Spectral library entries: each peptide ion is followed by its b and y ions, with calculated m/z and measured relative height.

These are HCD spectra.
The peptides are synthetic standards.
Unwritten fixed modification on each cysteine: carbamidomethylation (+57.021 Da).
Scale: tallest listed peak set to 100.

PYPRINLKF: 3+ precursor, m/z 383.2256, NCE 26
166.086,18 (y1+) | 261.123,14 (b2+) | 294.181,5 (y2+) |
371.206,3 (b6++) | 427.748,2 (b7++) | 444.277,100 (y7++) |
491.795,2 (b8++) | 525.808,33 (y8++) | 741.404,3 (b6+) |
854.488,3 (b7+)

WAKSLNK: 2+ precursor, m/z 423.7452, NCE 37
147.113,100 (y1+) | 258.124,4 (b2+) | 261.156,91 (y2+) |
374.240,25 (y3+) | 461.272,87 (y4+) | 473.251,7 (b4+) |
586.335,5 (b5+) | 589.367,44 (y5+) | 660.404,64 (y6+)

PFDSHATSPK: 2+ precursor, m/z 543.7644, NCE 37
147.113,32 (y1+) | 244.166,96 (y2+) | 245.128,27 (b2+) |
292.627,4 (b5++) | 320.674,5 (y6++) | 328.145,4 (b6++) |
331.198,29 (y3+) | 360.155,29 (b3+) | 364.190,14 (y7++) |
421.704,10 (y8++) | 432.245,29 (y4+) | 447.187,11 (b4+) |
495.238,18 (y9++) | 503.282,48 (y5+) | 584.246,18 (b5+) |
640.341,30 (y6+) | 655.283,17 (b6+) | 727.373,49 (y7+) |
756.331,9 (b7+) | 842.400,100 (y8+) | 989.469,85 (y9+)

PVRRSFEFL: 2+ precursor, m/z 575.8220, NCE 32
132.102,26 (y1+) | 197.128,10 (b2+) | 279.170,38 (y2+) |
298.685,5 (b5++) | 372.219,8 (b6++) | 436.741,100 (b7++) |
477.761,6 (y7++) | 510.275,39 (b8++) | 527.296,9 (y8++) |
798.414,8 (y6+)

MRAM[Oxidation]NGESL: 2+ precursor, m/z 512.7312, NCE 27
132.102,28 (y1+) | 219.134,76 (y2+) | 288.149,6 (b2+) |
339.147,9 (b6++) | 403.668,6 (b7++) | 447.184,9 (b8++) |
506.221,12 (b4+) | 620.264,12 (b5+) | 677.286,17 (b6+) |
806.328,100 (b7+) | 893.360,32 (b8+)

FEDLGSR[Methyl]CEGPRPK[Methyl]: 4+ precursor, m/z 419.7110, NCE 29
256.171,1 (y4++) | 277.118,5 (b2+) | 284.682,4 (y5++) |
391.205,5 (y10+++) | 392.145,2 (b3+) | 428.900,9 (y11+++) |
467.242,5 (y12+++) | 511.335,5 (y4+) | 514.277,4 (y8++) |
557.793,11 (y9++) | 568.357,7 (y5+) | 586.304,100 (y10++) |
642.846,14 (y11++) | 700.359,6 (y12++)

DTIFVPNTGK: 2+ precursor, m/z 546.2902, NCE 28
204.134,1 (y2+) | 217.082,19 (b2+) | 305.182,5 (y3+) |
330.166,15 (b3+) | 419.225,2 (y4+) | 438.253,3 (y8++) |
477.234,9 (b4+) | 516.278,100 (y5+) | 576.303,1 (b5+) |
615.346,40 (y6+) | 762.414,75 (y7+) | 875.499,14 (y8+)

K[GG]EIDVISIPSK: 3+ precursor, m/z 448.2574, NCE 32
147.113,10 (y1+) | 234.145,13 (y2+) | 322.703,2 (y6++) |
331.198,100 (y3+) | 372.188,10 (b2+) | 444.282,8 (y4+) |
485.272,7 (b3+) | 531.314,36 (y5+) | 600.299,22 (b4+) |
644.398,10 (y6+) | 699.367,41 (b5+) | 743.466,2 (y7+) |
812.451,2 (b6+) | 899.483,2 (b7+)

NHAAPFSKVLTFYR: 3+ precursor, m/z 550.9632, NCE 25
252.109,45 (b2+) | 323.146,10 (b3+) | 394.183,20 (b4+) |
463.777,5 (y7++) | 476.754,20 (b9++) | 485.251,10 (y3+) |
533.296,10 (b10++) | 586.298,40 (y4+) | 629.353,35 (y10++) |
638.305,15 (b6+) | 664.872,30 (y11++) | 699.382,70 (y5+) |
700.390,100 (y12++) | 725.337,15 (b7+) | 798.451,40 (y6+) |
853.432,10 (b8+)

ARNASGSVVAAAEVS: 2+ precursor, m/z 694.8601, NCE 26
106.050,4 (y1+) | 205.118,23 (y2+) | 334.161,5 (y3+) |
372.193,4 (b8++) | 405.198,4 (y4+) | 413.226,2 (b4+) |
421.728,19 (b9++) | 457.246,52 (b10++) | 476.235,4 (y5+) |
492.765,100 (b11++) | 500.258,2 (b5+) | 528.283,94 (b12++) |
547.272,5 (y6+) | 557.279,13 (b6+) | 592.805,85 (b13++) |
642.339,12 (b14++) | 644.311,2 (b7+) | 646.341,2 (y7+) |
743.379,15 (b8+) | 842.448,35 (b9+) | 889.463,2 (y10+) |
913.485,30 (b10+) | 984.522,31 (b11+) | 1055.559,23 (b12+) |
1184.602,44 (b13+)